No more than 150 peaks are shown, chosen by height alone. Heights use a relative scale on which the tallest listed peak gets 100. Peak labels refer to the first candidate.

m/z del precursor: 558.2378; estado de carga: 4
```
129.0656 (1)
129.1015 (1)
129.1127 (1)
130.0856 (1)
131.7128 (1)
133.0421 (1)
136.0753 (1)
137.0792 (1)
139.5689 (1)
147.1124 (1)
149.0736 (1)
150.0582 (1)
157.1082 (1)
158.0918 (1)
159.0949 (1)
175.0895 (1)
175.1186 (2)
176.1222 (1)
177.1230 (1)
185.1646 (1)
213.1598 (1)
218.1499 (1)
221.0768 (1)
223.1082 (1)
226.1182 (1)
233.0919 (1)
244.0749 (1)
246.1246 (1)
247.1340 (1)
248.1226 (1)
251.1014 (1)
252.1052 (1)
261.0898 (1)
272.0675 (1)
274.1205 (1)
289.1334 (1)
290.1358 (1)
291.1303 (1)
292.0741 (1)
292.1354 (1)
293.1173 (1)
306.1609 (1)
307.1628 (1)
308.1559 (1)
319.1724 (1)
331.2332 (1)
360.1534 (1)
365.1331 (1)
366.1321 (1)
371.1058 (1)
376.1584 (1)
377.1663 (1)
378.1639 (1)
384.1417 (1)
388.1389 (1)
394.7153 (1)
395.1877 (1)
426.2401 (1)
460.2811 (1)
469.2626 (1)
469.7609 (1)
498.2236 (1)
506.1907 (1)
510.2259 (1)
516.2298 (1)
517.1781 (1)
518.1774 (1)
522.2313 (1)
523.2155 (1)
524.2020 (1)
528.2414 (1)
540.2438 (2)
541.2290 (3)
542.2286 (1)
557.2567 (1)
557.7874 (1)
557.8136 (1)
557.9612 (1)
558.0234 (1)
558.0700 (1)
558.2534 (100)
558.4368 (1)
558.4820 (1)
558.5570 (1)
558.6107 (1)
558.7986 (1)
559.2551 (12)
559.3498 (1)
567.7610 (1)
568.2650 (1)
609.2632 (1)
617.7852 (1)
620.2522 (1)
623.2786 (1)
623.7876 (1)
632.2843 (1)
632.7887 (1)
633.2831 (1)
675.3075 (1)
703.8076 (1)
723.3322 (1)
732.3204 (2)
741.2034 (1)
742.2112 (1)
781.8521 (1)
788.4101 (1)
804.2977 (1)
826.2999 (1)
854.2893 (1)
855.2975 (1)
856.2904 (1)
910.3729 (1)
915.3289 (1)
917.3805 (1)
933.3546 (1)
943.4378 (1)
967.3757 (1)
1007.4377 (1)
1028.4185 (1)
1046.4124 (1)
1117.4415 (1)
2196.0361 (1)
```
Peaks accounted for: 147.1124 is y1+; 218.1499 is y2+; 331.2332 is y3+; 394.7153 is y7++; 567.7610 is y10++; 632.2843 is y11++; 272.0675 is b2+; 741.2034 is b6+; 371.1058 is b6++; 854.2893 is b7+; 967.3757 is b8+; 129.1015 is y1-H2O+; 130.0856 is y1-NH3+; 623.2786 is y11-H2O++; 244.0749 is a2+; 826.2999 is a7+; 129.1127 is imm. R; 133.0421 is imm. C(cam); 568.2650 is y10++ isotope; 632.7887 is y11++ isotope; 742.2112 is b6+ isotope; 855.2975 is b7+ isotope
ID: [Glu->pyro-Glu]-EC[Carbamidomethyl]C[Carbamidomethyl]HGDLLEC[Carbamidomethyl]ADDRADLAK
Confidence: 35%
Neutral mass: 2228.922 Da

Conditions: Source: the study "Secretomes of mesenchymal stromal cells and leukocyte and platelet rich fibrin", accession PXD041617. The sample comes from Homo sapiens. Experimental condition: material: L-PRF conditioned medium; extract: conditioned medium, 3 kDa ultrafiltration. The digesting enzyme was trypsin. Instrument used: LTQ Orbitrap Elite. Fragmentation used: HCD.